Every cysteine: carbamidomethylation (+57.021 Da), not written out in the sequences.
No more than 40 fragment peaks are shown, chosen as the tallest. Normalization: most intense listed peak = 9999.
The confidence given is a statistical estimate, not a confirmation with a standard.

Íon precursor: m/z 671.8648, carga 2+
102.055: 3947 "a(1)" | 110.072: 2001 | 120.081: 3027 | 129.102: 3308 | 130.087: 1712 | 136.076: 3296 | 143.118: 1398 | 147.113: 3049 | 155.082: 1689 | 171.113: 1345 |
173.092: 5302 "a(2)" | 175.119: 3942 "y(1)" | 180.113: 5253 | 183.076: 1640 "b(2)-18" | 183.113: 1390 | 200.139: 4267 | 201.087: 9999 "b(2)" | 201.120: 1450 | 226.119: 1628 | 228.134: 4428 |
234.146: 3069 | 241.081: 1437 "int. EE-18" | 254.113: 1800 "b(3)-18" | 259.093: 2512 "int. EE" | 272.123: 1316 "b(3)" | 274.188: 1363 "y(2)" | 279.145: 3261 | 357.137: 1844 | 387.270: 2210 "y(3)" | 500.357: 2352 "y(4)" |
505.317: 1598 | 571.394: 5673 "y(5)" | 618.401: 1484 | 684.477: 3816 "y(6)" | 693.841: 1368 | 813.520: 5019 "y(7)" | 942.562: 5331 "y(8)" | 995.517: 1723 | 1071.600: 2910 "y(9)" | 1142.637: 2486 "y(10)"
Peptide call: EAAEEEIALLVR, probability 0.99
Calculated monoisotopic mass: 1341.7140 Da
Bond coverage: 10 of 11
From protein: DM2 domain-containing protein (CELE_T24G10.2, Q22749)
Protein's organism: Caenorhabditis elegans
Neutral mass: 1341.715 Da

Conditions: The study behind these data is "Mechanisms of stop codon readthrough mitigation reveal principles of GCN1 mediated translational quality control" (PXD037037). Species in the dataset: Caenorhabditis elegans and Homo sapiens. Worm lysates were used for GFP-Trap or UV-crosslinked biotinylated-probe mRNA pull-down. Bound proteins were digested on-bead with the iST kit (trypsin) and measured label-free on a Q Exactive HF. The enzyme used for digestion was trypsin. Which instrument and fragmentation? Q Exactive HF and HCD.